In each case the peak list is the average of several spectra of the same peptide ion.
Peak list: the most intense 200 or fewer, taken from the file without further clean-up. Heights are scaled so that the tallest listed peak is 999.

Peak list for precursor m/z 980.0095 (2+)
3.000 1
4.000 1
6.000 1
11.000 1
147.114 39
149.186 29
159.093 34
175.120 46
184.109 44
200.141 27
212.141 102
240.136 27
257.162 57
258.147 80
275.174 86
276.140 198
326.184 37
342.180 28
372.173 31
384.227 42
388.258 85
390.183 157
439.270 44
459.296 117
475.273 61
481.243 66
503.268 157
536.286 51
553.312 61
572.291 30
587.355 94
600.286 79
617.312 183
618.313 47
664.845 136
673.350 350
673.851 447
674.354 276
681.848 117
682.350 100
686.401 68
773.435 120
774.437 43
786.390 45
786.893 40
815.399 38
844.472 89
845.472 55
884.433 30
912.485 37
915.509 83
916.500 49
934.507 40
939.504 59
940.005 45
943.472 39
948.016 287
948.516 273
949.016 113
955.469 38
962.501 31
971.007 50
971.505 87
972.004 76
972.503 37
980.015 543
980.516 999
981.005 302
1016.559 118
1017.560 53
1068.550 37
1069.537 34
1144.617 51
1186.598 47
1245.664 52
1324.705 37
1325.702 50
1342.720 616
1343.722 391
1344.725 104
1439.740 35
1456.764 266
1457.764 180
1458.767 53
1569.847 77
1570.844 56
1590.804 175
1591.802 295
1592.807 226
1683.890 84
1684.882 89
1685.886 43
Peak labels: 147.11 y1, 275.17 y2, 388.26 y3, 459.30 y4, 587.36 y5, 773.44 y6, 844.47 y7, 915.51 y8, 1016.56 y9, 1144.62 y10, 1245.66 y11, 1342.72 y12, 1456.76 y13, 1569.85 y14, 1683.89 y15, 276.14 b2, 390.18 b3, 503.27 b4, 617.31 b5, 943.47 b8, 1186.60 b11, 786.39 b14^2, 257.16 y2-H2O, 258.15 y2-NH3, 1324.71 y12-H2O, 1325.70 y12-NH3, 1439.74 y13-NH3, 212.14 b2-CH4SO, 326.18 b3-CH4SO, 372.17 b3-H2O, 439.27 b4-CH4SO, 553.31 b5-CH4SO, 600.29 b5-NH3, 980.52 b9-CH4SO, 475.27 a4, 948.02 parent-CH4SO^2, 971.01 parent-H2O^2, 971.51 parent-NH3^2, 980.02 parent^2, 342.18 int. NIN, 159.09 imm(W), 618.31 b5+i, 774.44 y6+i, 786.89 b14^2+i, 845.47 y7+i, 916.50 y8+i, 948.52 parent-CH4SO^2+i, 949.02 parent-CH4SO^2+2i, 972.00 parent-NH3^2+i, 972.50 parent-NH3^2+2i, 1017.56 y9+i, 1343.72 y12+i, 1344.73 y12+2i, 1457.76 y13+i, 1458.77 y13+2i, 1570.84 y14+i, 1684.88 y15+i, 1685.89 y15+2i
Sequence: M[Oxidation]KNINPTQTAAWQALQK
Conf.: 99%
Also possible: none in contention
Chemical formula: C85H139N25O26S | Calculated monoisotopic mass: 1958.0044 Da | Intensity explained: 69% | Bonds covered: 15 of 16 | Source protein: Glucose-6-phosphate isomerase (pgi, P0A6T1) | Protein's organism: Escherichia coli

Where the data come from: The sample comes from Escherichia coli. Fragmentation by HCD.